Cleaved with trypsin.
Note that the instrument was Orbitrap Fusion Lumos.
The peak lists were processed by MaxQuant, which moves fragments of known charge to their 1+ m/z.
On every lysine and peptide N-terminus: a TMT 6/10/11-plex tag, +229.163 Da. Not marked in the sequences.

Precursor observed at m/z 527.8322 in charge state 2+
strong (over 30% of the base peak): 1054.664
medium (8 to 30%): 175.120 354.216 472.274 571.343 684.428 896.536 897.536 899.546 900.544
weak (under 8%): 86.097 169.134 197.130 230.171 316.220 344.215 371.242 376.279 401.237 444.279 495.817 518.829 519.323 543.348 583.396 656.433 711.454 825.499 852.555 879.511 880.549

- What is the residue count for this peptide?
  Residues: 8.

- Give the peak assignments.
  [(86.097, "immonium L/I"), (175.120, "y1"), (230.171, "tag ion"), (316.220, "a1"), (344.215, "b1"), (354.216, "y3-NH3"), (371.242, "y3"), (401.237, "b2"), (444.279, "a3"), (472.274, "b3"), (518.829, "p-H2O²⁺"), (519.323, "p-NH3²⁺"), (543.348, "a4"), (571.343, "b4"), (583.396, "y5"), (656.433, "a5"), (684.428, "b5"), (711.454, "y7"), (852.555, "a7"), (880.549, "b7"), (1054.664, "p")]

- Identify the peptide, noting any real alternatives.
  NGAVIPVR
Confidence: 99%
Competing matches: n/a

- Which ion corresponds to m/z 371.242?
  The identity of the m/z 371.242 peak is y3: the last 3 residues (PVR), charge 1+.